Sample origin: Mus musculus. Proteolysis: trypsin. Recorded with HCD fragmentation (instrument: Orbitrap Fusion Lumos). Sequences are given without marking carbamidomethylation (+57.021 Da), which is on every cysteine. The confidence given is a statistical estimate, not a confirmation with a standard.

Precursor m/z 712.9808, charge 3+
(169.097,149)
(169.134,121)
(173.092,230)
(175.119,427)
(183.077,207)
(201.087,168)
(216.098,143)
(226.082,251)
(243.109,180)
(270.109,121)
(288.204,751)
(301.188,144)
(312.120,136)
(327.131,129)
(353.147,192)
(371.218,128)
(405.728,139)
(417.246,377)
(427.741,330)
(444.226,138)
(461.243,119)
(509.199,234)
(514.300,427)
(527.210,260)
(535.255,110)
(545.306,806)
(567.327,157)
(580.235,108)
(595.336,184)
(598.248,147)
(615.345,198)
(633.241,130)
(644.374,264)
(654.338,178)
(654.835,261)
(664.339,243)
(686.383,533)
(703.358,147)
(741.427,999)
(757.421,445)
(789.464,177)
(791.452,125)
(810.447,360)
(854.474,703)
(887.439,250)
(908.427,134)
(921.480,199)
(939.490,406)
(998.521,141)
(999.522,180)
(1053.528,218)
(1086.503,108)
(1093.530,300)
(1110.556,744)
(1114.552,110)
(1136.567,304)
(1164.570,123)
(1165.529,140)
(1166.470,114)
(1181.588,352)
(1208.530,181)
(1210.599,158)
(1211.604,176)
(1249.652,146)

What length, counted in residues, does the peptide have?
The peptide has 19 residues.

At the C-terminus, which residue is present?
R, arginine.

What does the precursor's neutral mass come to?
2135.921 Da, obtained as 3 × (m/z − 1.00728).

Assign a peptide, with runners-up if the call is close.
EAENTANQAGNES[Phospho]PVQELR
Chance of being right: 99%

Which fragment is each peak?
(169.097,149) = ?
(169.134,121) = ?
(173.092,230) = a2
(175.119,427) = y1
(183.077,207) = b2-H2O
(201.087,168) = b2
(216.098,143) = int(NT)
(226.082,251) = ?
(243.109,180) = int(NQ)
(270.109,121) = ?
(288.204,751) = y2
(301.188,144) = ?
(312.120,136) = b3-H2O
(327.131,129) = ?
(353.147,192) = ?
(371.218,128) = y6++
(405.728,139) = y7-H3PO4++
(417.246,377) = y3
(427.741,330) = ?
(444.226,138) = ?
(461.243,119) = ?
(509.199,234) = ?
(514.300,427) = ?
(527.210,260) = b5-H2O
(535.255,110) = ?
(545.306,806) = y4
(567.327,157) = ?
(580.235,108) = ?
(595.336,184) = ?
(598.248,147) = b6-H2O
(615.345,198) = ?
(633.241,130) = ?
(644.374,264) = y5
(654.338,178) = ?
(654.835,261) = ?
(664.339,243) = ?
(686.383,533) = ?
(703.358,147) = ?
(741.427,999) = y6
(757.421,445) = ?
(789.464,177) = ?
(791.452,125) = ?
(810.447,360) = y7-H3PO4
(854.474,703) = ?
(887.439,250) = ?
(908.427,134) = y7
(921.480,199) = ?
(939.490,406) = y8-H3PO4
(998.521,141) = ?
(999.522,180) = ?
(1053.528,218) = y9-H3PO4
(1086.503,108) = ?
(1093.530,300) = ?
(1110.556,744) = y10-H3PO4
(1114.552,110) = ?
(1136.567,304) = ?
(1164.570,123) = ?
(1165.529,140) = ?
(1166.470,114) = ?
(1181.588,352) = y11-H3PO4
(1208.530,181) = y10
(1210.599,158) = ?
(1211.604,176) = ?
(1249.652,146) = ?